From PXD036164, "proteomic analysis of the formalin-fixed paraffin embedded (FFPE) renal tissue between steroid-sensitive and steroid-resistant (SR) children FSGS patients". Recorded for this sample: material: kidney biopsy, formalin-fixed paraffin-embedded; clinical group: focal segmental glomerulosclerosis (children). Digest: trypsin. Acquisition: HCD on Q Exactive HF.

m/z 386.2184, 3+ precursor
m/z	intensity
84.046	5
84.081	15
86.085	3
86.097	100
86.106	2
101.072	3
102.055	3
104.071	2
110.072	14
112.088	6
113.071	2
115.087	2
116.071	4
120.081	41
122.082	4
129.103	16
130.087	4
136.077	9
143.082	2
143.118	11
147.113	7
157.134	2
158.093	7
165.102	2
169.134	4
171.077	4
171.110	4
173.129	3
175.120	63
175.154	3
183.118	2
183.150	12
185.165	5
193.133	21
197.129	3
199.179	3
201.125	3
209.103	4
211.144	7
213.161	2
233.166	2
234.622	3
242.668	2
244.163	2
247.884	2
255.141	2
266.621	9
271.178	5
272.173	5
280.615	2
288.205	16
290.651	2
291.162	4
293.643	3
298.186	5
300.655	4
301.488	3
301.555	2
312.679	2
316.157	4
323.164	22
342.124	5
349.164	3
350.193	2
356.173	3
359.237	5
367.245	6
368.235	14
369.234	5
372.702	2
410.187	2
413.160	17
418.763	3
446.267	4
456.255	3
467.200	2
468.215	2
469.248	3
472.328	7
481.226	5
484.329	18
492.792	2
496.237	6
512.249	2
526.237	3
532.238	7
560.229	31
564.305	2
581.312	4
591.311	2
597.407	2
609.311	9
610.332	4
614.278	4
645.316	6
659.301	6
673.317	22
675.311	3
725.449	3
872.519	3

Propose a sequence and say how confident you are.
GM(ox)HAFIVPIR
Posterior probability: 99%

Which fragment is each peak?
y1+ at 175.12; y2+ at 288.21; y3++ at 193.13; y4+ at 484.33; y4++ at 242.67; y5+ at 597.41; b3+ at 342.12; b4+ at 413.16; b5+ at 560.23; b5++ at 280.62; b6+ at 673.32; y1-NH3+ at 158.09; y2-NH3+ at 271.18; y3-H2O+ at 367.25; y3-NH3+ at 368.24; b4-CH4SO+ at 349.16; a5+ at 532.24; a6+ at 645.32; int. VP-CO at 169.13; int. PI-CO at 183.15; int. IV-CO at 185.17; int. VP at 197.13; int. HA at 209.10; int. PI at 211.14; int. IV at 213.16; int. HAF at 356.17; imm L/I at 86.10; imm H at 110.07; imm R-NH3 at 112.09; imm F at 120.08